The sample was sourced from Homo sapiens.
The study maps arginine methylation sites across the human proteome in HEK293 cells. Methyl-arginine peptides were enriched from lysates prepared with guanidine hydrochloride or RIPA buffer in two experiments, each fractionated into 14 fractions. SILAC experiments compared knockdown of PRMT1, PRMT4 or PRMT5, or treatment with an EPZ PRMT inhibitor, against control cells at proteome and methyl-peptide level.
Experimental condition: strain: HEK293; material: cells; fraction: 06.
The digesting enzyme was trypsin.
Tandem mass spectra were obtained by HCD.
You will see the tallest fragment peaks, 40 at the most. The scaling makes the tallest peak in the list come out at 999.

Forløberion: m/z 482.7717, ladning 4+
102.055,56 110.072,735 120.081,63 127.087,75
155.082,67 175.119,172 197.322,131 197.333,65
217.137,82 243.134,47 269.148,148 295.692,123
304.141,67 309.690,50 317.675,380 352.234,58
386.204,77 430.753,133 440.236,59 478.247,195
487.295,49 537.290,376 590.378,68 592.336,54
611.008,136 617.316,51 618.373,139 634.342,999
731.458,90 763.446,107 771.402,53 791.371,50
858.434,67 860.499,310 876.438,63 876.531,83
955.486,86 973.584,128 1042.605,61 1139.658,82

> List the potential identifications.
PGPRPLLELPSHPPQHR (secure)

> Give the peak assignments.
634.34 [y5+], 110.07 [imm. H], 317.68 [y5++], 537.29 [y4+], 860.50 [b8+], 478.25 [y8++], 175.12 [y1+], 269.15 [y4++], 618.37 [b6+], 611.01 [y16+++], 430.75 [b8++], 973.58 [b9+], 731.46 [b7+], 955.49 [y8+], 1139.66 [b11-H2O+], 386.20 [y6++], 127.09 [a2+], 590.38 [a6+], 155.08 [b2+], 858.43 [y7+], 440.24 [y3+], 102.06 [imm. E], 771.40 [y6+], 617.32 [y5-NH3+], 309.69 [b6++], 487.30 [b9++], 243.13 [internal-LE]

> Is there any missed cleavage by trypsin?
None were missed.